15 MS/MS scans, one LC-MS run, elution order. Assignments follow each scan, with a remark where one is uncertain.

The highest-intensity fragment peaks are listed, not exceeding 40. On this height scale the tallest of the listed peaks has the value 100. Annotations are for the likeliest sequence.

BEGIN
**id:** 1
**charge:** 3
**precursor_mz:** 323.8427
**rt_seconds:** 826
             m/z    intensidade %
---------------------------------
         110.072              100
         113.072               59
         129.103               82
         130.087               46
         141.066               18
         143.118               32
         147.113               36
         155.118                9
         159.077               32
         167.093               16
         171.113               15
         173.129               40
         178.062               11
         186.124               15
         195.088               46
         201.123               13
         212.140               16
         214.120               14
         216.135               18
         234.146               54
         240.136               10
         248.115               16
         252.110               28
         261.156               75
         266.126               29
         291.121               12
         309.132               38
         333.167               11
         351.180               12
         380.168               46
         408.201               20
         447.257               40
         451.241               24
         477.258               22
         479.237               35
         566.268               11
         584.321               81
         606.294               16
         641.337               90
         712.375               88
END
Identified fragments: 147.113 y1; 234.146 y2; 447.257 y4; 584.321 y5; 641.337 y6; 712.375 y7; 159.077 b2; 129.103 y1-18; 130.087 y1-17; 216.135 y2-18; 141.066 b2-18; 240.136 b3-18; 143.118 internal-VA-28; 167.093 internal-GH-28; 171.113 internal-VA; 173.129 internal-TV-28; 186.124 internal-NV-28; 195.088 internal-GH; 201.123 internal-TV; 214.120 internal-NV; 252.110 internal-HN; 266.126 internal-AGH; 309.132 internal-GHN; 351.180 internal-HNV; 380.168 internal-AGHN; 408.201 internal-GHNV; 110.072 imm H
Candidate sequences:
1) GTVAGHNVSK | near certain, 99%
Precursor neutral mass: 968.506 Da

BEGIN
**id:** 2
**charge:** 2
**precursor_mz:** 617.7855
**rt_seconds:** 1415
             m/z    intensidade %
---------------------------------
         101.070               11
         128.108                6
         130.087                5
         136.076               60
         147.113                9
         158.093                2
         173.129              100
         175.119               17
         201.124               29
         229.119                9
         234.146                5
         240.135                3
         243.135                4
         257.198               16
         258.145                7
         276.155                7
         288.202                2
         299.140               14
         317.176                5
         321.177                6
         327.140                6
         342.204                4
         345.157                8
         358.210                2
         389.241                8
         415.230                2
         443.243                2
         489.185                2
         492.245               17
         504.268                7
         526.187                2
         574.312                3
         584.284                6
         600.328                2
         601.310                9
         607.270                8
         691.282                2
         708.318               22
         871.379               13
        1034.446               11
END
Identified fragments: 147.113 y1; 234.146 y2; 321.177 y3; 492.245 y5; 607.270 y6; 708.318 y7; 871.379 y8; 1034.446 y9; 201.124 b2; 130.087 y1-17; 173.129 a2; 136.076 imm Y
Candidate sequences:
1) TVYYTDGNSSK | near certain, 99%
Precursor neutral mass: 1233.556 Da

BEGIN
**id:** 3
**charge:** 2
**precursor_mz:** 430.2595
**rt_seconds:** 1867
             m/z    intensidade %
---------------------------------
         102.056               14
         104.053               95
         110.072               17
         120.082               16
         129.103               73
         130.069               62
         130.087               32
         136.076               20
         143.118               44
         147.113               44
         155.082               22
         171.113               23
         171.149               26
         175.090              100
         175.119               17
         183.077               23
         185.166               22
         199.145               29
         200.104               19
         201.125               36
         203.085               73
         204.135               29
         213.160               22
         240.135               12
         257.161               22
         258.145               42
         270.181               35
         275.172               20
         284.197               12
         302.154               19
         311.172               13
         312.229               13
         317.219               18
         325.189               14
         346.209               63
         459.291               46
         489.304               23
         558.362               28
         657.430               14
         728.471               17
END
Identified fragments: 147.113 y1; 275.172 y2; 346.209 y3; 459.291 y4; 558.362 y5; 657.430 y6; 728.471 y7; 203.085 b2; 302.154 b3; 129.103 y1-18; 130.087 y1-17; 257.161 y2-18; 258.145 y2-17; 175.090 a2; 143.118 internal-AV-28; 171.113 internal-AV; 171.149 internal-VV-28; 185.166 internal-VI-28; 199.145 internal-VV; 200.104 internal-AQ; 213.160 internal-VI; 270.181 internal-AVV; 284.197 internal-VIA; 312.229 internal-VVI; 104.053 imm M
Candidate sequences:
1) MAVVIAQK | near certain, 99%
Precursor neutral mass: 858.504 Da

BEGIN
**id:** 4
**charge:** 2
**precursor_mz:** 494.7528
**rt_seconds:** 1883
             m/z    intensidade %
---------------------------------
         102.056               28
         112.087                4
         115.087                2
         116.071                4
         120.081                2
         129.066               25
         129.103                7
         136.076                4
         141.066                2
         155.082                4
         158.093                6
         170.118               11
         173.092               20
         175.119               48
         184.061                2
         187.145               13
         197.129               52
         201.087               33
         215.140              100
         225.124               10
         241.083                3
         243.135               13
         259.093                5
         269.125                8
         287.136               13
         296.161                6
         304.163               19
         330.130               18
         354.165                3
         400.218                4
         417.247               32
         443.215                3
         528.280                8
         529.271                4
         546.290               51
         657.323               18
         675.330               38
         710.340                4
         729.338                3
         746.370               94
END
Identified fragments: 175.119 y1; 304.163 y2; 417.247 y3; 546.290 y4; 675.330 y5; 746.370 y6; 243.135 b2; 443.215 b4; 158.093 y1-17; 287.136 y2-17; 400.218 y3-17; 528.280 y4-18; 657.323 y5-18; 729.338 y6-17; 225.124 b2-18; 296.161 b3-18; 102.056 a1; 215.140 a2; 173.092 internal-AE-28; 201.087 internal-AE; 241.083 internal-EE-18; 259.093 internal-EE; 330.130 internal-AEE; 112.087 imm R-17
Candidate sequences:
1) EIAEEIER | near certain, 99%
Precursor neutral mass: 987.491 Da

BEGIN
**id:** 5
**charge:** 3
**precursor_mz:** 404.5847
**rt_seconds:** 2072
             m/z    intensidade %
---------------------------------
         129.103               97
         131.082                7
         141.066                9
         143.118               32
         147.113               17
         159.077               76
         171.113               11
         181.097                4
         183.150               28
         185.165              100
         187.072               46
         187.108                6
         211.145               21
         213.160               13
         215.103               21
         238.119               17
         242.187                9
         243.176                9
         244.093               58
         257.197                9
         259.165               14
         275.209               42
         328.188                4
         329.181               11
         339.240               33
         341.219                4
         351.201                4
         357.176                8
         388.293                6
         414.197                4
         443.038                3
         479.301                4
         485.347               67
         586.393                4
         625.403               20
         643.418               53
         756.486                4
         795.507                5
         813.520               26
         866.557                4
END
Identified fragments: 147.113 y1; 275.209 y2; 388.293 y3; 485.347 y4; 243.176 y4^2; 586.393 y5; 643.418 y6; 813.520 y8; 213.160 b2; 328.188 b3; 129.103 y1-18; 257.197 y2-18; 625.403 y6-18; 795.507 y8-18; 866.557 y9-18; 185.165 a2; 131.082 internal-GT-28; 141.066 internal-GT-18; 143.118 internal-GL-28; 159.077 internal-GT; 171.113 internal-GL; 183.150 internal-PL-28; 187.072 internal-DA; 187.108 internal-VD-28; 211.145 internal-PL; 215.103 internal-VD; 242.187 internal-LK; 244.093 internal-DAG; 329.181 internal-GLGT; 339.240 internal-PLK; 357.176 internal-DAGL
Candidate sequences:
1) LVDAGLGTPLKK | near certain, 99%
Precursor neutral mass: 1210.732 Da

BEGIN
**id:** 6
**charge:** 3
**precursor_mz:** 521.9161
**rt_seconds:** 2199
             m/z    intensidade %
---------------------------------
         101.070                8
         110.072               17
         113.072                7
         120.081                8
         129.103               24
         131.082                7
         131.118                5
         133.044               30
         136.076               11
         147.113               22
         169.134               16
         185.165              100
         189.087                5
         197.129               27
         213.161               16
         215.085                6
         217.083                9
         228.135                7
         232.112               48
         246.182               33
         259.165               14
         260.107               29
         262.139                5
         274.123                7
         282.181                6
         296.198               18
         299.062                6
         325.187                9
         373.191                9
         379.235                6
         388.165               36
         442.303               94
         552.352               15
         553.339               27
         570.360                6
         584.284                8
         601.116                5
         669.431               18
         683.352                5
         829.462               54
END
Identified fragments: 147.113 y1; 262.139 y2; 129.103 y1-18; 131.082 a2; 110.072 imm H; 136.076 imm Y
Candidate sequences:
1) GTSEVAHYVADATDK | toss-up, 60%
2) other | toss-up, 40%
Precursor neutral mass: 1562.726 Da

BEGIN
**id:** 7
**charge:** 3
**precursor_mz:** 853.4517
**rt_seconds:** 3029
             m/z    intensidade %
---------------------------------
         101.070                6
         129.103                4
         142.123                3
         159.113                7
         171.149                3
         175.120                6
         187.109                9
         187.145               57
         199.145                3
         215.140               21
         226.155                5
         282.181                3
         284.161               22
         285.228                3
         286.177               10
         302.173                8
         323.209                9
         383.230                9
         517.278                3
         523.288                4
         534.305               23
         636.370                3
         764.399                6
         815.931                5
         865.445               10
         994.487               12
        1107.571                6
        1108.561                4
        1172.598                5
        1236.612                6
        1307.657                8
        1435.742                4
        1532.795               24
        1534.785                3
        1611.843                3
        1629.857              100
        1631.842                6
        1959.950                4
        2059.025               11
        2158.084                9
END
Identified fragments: 175.120 y1; 534.305 y4; 764.399 y6; 865.445 y7; 994.487 y8; 1107.571 y9; 1236.612 y10; 1307.657 y11; 1435.742 y12; 1532.795 y13; 1629.857 y14; 1959.950 y17; 2059.025 y18; 2158.084 y19; 1172.598 y21^2; 215.140 b2; 302.173 b3; 517.278 y4-17; 1611.843 y14-18; 284.161 b3-18; 383.230 b4-18; 187.145 a2; 159.113 internal-SV-28; 171.149 internal-VV-28; 187.109 internal-SV; 199.145 internal-VV; 226.155 internal-PK; 286.177 internal-SVV; 323.209 internal-PPK; 523.288 internal-PPKAE; 636.370 internal-PPKAEI
Candidate sequences:
1) TLSVVVDNTPPKAEIETTEPVYR | near certain, 99%
Precursor neutral mass: 2557.333 Da

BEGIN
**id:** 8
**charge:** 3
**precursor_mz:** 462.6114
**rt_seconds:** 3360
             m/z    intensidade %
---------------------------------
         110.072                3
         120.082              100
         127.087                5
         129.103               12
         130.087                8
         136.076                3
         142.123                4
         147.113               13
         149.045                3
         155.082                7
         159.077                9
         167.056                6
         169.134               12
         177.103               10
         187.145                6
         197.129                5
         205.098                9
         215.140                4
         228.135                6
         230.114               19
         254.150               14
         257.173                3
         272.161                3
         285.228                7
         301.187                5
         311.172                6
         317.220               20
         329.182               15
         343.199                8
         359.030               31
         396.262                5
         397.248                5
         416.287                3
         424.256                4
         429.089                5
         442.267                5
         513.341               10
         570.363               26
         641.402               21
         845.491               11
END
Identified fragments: 147.113 y1; 317.220 y3; 416.287 y4; 513.341 y5; 257.173 y5^2; 570.363 y6; 641.402 y7; 845.491 y9; 215.140 b2; 272.161 b3; 343.199 b4; 442.267 b5; 129.103 y1-18; 130.087 y1-17; 197.129 b2-18; 254.150 b3-18; 424.256 b5-18; 187.145 a2; 127.087 internal-GP-28; 155.082 internal-GP; 159.077 internal-TG; 177.103 internal-GF-28; 205.098 internal-GF; 228.135 internal-GAV; 230.114 internal-TGA; 311.172 internal-GPVG; 329.182 internal-TGAV; 120.082 imm F
Candidate sequences:
1) ITGAVVGFAGPVGLK | near certain, 99%
Precursor neutral mass: 1384.812 Da

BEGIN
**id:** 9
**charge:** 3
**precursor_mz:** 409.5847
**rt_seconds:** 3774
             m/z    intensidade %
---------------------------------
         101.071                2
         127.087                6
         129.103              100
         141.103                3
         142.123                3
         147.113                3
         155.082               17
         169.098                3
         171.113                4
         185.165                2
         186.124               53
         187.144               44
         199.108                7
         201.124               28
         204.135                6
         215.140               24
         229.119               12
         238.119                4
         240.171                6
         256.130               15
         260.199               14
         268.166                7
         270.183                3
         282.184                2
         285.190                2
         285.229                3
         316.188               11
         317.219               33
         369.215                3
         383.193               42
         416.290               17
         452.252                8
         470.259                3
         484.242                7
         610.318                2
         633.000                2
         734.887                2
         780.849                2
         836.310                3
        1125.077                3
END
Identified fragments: 260.199 y2; 317.219 y3; 416.290 y4; 215.140 b2; 316.188 b3; 470.259 b5; 452.252 b5-18; 187.144 a2; 238.119 internal-TPG-18; 256.130 internal-TPG; 268.166 internal-PGI; 270.183 internal-LVG; 285.190 internal-VGK; 369.215 internal-LTPG; 383.193 internal-PGID
Candidate sequences:
1) TLTPGIDLVGKL | near certain, 99%
Precursor neutral mass: 1225.732 Da

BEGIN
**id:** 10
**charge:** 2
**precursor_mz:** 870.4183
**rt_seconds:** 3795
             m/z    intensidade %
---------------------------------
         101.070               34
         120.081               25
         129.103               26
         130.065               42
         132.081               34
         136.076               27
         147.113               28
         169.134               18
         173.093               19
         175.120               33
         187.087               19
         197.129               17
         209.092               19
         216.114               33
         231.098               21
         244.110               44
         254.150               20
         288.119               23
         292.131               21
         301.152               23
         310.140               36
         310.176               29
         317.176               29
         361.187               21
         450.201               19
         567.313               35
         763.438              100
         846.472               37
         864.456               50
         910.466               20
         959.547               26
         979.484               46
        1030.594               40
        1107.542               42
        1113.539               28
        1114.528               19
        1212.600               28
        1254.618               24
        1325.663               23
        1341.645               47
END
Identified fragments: 175.120 y1; 864.456 y7; 979.484 y8; 1107.542 y9; 1254.618 y10; 1341.645 y11; 209.092 b2-18; 310.140 b3-18; 101.070 imm Q; 120.081 imm F
Candidate sequences:
1) EPTASFQDFINSEVR | very likely, 90%
Precursor neutral mass: 1738.822 Da

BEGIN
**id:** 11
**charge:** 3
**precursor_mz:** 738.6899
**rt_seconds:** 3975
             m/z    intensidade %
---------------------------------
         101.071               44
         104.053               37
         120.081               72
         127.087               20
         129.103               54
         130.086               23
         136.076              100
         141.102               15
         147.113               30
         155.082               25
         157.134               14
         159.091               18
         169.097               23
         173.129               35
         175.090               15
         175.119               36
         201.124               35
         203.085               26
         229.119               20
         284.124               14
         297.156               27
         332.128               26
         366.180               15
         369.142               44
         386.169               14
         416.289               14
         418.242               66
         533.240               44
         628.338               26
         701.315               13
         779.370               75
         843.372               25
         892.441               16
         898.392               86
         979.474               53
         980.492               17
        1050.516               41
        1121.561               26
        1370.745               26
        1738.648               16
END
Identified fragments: 175.119 y1; 418.242 y4; 843.372 y7; 386.169 b3; 533.240 b4; 779.370 y7-64; 1121.561 y11-64; 369.142 b3-17; 101.071 a1; 141.102 internal-PA-28; 169.097 internal-PA; 173.129 internal-SL-28; 201.124 internal-SL; 297.156 internal-PAQ; 104.053 imm M; 120.081 imm F; 136.076 imm Y
Candidate sequences:
1) QEQFPAQSLAASLYM(ox)DSGVR | very likely, 90%
Precursor neutral mass: 2213.048 Da

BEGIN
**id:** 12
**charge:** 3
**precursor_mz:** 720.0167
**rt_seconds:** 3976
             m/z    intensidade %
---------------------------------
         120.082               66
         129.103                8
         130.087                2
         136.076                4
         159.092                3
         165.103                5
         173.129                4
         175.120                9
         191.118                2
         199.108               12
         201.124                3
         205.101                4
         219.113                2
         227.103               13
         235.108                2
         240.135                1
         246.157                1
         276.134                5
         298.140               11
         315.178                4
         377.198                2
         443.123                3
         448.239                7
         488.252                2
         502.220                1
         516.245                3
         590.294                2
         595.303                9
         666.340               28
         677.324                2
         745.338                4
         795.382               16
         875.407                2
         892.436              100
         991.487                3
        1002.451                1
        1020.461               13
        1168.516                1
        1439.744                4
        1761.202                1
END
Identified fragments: 175.120 y1; 246.157 y2; 377.198 y3; 448.239 y4; 595.303 y5; 666.340 y6; 795.382 y7; 892.436 y8; 276.134 b2; 590.294 b5; 677.324 b6; 1020.461 b9; 875.407 y8-17; 1002.451 b9-18; 502.220 b9-17^2; 173.129 internal-SL-28; 191.118 internal-AF-28; 199.108 internal-PE-28; 201.124 internal-SL; 219.113 internal-AF; 227.103 internal-PE; 298.140 internal-PEA; 516.245 internal-PEAFA; 120.082 imm F
Candidate sequences:
1) FQKGESLDDFVPEAFAMAR | near certain, 99%
Precursor neutral mass: 2157.028 Da

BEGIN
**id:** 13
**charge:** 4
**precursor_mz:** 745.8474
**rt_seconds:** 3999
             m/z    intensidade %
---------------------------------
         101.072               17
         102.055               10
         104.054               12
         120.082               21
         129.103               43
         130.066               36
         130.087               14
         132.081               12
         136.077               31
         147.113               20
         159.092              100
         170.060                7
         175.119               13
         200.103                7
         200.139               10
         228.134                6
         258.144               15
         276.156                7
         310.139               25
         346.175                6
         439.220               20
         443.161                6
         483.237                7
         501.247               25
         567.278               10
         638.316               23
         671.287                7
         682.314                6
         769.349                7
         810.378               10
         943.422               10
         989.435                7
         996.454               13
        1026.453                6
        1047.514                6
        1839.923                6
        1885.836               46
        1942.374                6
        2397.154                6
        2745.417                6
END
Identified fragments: 147.113 y1; 276.156 y2; 439.220 y3; 567.278 y4; 638.316 y5; 769.349 y6; 1026.453 y8; 1885.836 y15; 943.422 y15^2; 501.247 b4; 810.378 b7; 996.454 b8; 129.103 y1-18; 130.087 y1-17; 258.144 y2-18; 130.066 y2-17^2; 483.237 b4-18; 200.103 internal-AQ; 200.139 internal-KA; 310.139 internal-PPD; 101.072 imm Q; 102.055 imm E; 104.054 imm M; 136.077 imm Y; 159.092 imm W
Candidate sequences:
1) WDKAPPDWVSMERNEIEQMAQYEK | very likely, 90%
Precursor neutral mass: 2979.360 Da

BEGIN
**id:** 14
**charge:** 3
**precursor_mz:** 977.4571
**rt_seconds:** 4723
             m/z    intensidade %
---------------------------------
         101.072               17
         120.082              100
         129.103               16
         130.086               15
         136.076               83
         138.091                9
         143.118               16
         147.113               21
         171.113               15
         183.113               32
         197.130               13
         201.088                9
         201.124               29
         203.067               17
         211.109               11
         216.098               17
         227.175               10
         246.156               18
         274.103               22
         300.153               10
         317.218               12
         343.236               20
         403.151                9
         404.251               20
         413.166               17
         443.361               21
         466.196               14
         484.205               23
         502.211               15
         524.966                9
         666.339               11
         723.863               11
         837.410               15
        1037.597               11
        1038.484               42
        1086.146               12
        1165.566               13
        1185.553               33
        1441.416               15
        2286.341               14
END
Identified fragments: 147.113 y1; 317.218 y3; 404.251 y4; 666.339 y6; 837.410 y8; 1038.484 y10; 1185.553 y11; 502.211 b5; 129.103 y1-18; 130.086 y1-17; 211.109 b2-18; 413.166 b4-18; 484.205 b5-18; 201.124 a2; 143.118 internal-GL-28; 171.113 internal-GL; 203.067 internal-SD; 216.098 internal-SQ; 274.103 internal-SDA; 300.153 internal-DAI; 466.196 internal-YSSQ; 101.072 imm Q; 120.082 imm F; 136.076 imm Y
Candidate sequences:
1) EVSDAIYSSQYFQNLFSNGNDFSGLK | very likely, 90%
Precursor neutral mass: 2929.349 Da

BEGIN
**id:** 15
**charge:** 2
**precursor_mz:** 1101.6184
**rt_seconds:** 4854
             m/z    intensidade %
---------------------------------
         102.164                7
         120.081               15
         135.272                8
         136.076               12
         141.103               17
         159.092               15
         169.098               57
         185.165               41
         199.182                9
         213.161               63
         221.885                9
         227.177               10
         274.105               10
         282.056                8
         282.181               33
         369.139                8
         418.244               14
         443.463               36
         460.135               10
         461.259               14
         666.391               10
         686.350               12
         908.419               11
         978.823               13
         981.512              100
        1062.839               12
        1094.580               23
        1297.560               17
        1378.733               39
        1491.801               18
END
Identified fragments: 981.512 y9; 1094.580 y10; 1378.733 y13; 1491.801 y14; 227.177 b2; 199.182 a2; 120.081 imm F
Candidate sequences:
1) LLAEANVIGNLLPGTTFSLMK | very likely, 90%
Precursor neutral mass: 2201.222 Da

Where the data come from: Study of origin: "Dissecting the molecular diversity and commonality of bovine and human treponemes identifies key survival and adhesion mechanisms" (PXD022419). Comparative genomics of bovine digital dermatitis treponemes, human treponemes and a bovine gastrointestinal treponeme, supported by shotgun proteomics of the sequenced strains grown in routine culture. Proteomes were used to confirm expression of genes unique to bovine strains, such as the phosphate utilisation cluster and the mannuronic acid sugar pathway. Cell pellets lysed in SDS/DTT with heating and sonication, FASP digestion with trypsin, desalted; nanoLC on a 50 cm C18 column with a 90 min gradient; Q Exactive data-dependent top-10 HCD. Sample conditions: material: cell pellet. Protease used: trypsin. MS/MS acquired on Q Exactive.